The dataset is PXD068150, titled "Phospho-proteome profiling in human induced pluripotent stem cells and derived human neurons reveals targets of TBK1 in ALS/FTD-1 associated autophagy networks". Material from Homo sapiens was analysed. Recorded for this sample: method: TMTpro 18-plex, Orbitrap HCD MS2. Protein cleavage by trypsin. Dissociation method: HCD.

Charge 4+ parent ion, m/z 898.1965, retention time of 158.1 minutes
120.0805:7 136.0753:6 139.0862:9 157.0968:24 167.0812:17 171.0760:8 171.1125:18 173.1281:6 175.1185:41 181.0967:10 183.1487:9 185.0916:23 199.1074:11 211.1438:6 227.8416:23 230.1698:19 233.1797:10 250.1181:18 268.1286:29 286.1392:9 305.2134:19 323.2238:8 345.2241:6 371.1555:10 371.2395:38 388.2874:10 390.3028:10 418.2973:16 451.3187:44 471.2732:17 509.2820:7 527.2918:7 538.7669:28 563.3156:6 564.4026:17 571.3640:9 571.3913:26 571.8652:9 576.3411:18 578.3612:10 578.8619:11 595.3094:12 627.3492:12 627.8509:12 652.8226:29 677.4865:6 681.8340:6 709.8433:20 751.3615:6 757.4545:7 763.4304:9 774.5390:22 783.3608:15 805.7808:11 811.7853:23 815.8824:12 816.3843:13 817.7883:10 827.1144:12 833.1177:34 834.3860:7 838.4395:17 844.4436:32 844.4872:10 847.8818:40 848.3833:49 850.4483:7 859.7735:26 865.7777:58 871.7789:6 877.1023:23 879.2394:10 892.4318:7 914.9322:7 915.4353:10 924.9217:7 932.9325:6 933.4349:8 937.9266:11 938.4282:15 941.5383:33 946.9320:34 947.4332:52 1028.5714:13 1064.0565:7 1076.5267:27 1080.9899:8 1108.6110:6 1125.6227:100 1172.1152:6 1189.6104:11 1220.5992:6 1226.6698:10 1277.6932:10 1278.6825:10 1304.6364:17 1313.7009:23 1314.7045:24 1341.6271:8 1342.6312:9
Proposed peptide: [+304.2071]-RDPSSNDIN[+0.9840]GGM[+15.9949]EPTPSTVSTPSPSADLLGLR, probability 0.99
Theoretical neutral mass: 3588.7538 Da
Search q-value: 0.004
Source protein: AP-2 complex subunit alpha-1 (AP2A1, O95782)
Protein positions: 633-664
Organism: Homo sapiens
Observed mass: 3588.757 Da
Annotation: y1 (175.1185), y3 (345.2241), y5 (571.3913), y7 (757.4545), y8 (844.4872), y9 (941.5383), y9²⁺ (471.2732), y10 (1028.5714), y11 (1125.6227), y11²⁺ (563.3156), y12 (1226.6698), y13 (1313.7009), b2 (576.3411), b7 (1076.5267), b7²⁺ (538.7669), b8 (1189.6104), b8²⁺ (595.3094), b9 (1304.6364), b9²⁺ (652.8226), b11²⁺ (709.8433), b12²⁺ (783.3608), b13²⁺ (847.8818), b15²⁺ (946.9320), b15-H2O²⁺ (937.9266), b18-NH3²⁺ (1080.9899), internal-IN[+0.9840]G (286.1392), internal-PSAD (371.1555), tag ion (305.2134), b13²⁺ iso1 (848.3833), b15-H2O²⁺ iso1 (938.4282), b15²⁺ iso1 (947.4332), y13 iso1 (1314.7045)